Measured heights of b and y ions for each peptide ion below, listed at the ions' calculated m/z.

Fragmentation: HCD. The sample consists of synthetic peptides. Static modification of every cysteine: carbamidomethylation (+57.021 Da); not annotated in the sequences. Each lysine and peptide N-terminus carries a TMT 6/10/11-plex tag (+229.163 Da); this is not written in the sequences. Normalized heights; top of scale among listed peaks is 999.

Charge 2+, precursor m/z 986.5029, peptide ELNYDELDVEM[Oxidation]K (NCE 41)
359.213 (int. 999) [b1]
376.276 (int. 280) [y1]
472.297 (int. 330) [b2]
523.311 (int. 20) [y2]
586.340 (int. 410) [b3]
652.354 (int. 10) [y3]
749.403 (int. 90) [b4]
751.422 (int. 20) [y4]
864.430 (int. 380) [b5]
993.473 (int. 170) [b6]
1106.557 (int. 50) [b7]
1221.584 (int. 190) [b8]
1223.603 (int. 110) [y8]
1320.652 (int. 20) [b9]
1449.695 (int. 10) [b10]

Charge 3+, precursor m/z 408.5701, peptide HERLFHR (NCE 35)
156.593 (int. 30) [y2^2]
175.119 (int. 999) [y1]
184.118 (int. 90) [b1^2]
230.127 (int. 20) [y3^2]
248.639 (int. 40) [b2^2]
286.669 (int. 20) [y4^2]
312.178 (int. 180) [y2]
326.690 (int. 240) [b3^2]
364.719 (int. 80) [y5^2]
367.229 (int. 300) [b1]
383.232 (int. 80) [b4^2]
429.241 (int. 40) [y6^2]
456.766 (int. 150) [b5^2]
459.246 (int. 240) [y3]
496.272 (int. 150) [b2]
525.296 (int. 210) [b6^2]
572.330 (int. 200) [y4]
765.457 (int. 30) [b4]
912.525 (int. 70) [b5]

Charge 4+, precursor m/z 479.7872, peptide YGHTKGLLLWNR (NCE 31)
175.119 (int. 190) [y1]
289.162 (int. 100) [y2]
294.161 (int. 330) [b3^2]
294.666 (int. 180) [y4^2]
344.684 (int. 190) [b4^2]
349.211 (int. 190) [b5^3]
368.219 (int. 999) [b6^3]
393.234 (int. 40) [b1]
405.913 (int. 639) [b7^3]
443.608 (int. 440) [b8^3]
443.945 (int. 290) [y9^3]
450.255 (int. 300) [b2]
475.241 (int. 490) [y3]
481.303 (int. 90) [b9^3]
523.313 (int. 60) [b5^2]
543.329 (int. 50) [b10^3]
551.824 (int. 200) [b6^2]
581.343 (int. 80) [b11^3]
587.314 (int. 210) [b3]
588.325 (int. 899) [y4]
608.366 (int. 280) [b7^2]
614.890 (int. 390) [y8^2]
664.908 (int. 250) [b8^2]
665.414 (int. 529) [y9^2]
701.409 (int. 579) [y5]
721.450 (int. 50) [b9^2]
814.493 (int. 70) [y6]
871.515 (int. 240) [y7]

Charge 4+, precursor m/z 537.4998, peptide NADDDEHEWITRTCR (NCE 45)
175.119 (int. 809) [y1]
296.653 (int. 20) [y4^2]
335.150 (int. 110) [y2]
344.213 (int. 569) [b1]
347.177 (int. 70) [y5^2]
403.719 (int. 120) [y6^2]
415.250 (int. 360) [b2]
420.208 (int. 70) [y9^3]
436.197 (int. 270) [y3]
496.758 (int. 519) [y7^2]
513.720 (int. 90) [b7^2]
530.277 (int. 639) [b3]
561.280 (int. 500) [y8^2]
578.241 (int. 80) [b8^2]
629.809 (int. 170) [y9^2]
645.304 (int. 529) [b4]
693.346 (int. 30) [y5]
760.331 (int. 999) [b5]
889.374 (int. 370) [b6]
992.509 (int. 30) [y7]

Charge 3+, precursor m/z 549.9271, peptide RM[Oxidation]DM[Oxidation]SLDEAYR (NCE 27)
175.119 (int. 210) [y1]
324.670 (int. 999) [b3^2]
409.219 (int. 210) [y3]
498.246 (int. 53) [b6^2]
538.262 (int. 473) [y4]
555.760 (int. 579) [b7^2]
620.281 (int. 210) [b8^2]
653.289 (int. 210) [y5]
655.800 (int. 210) [b9^2]
737.331 (int. 158) [b10^2]
853.405 (int. 53) [y7]
1000.440 (int. 158) [y8]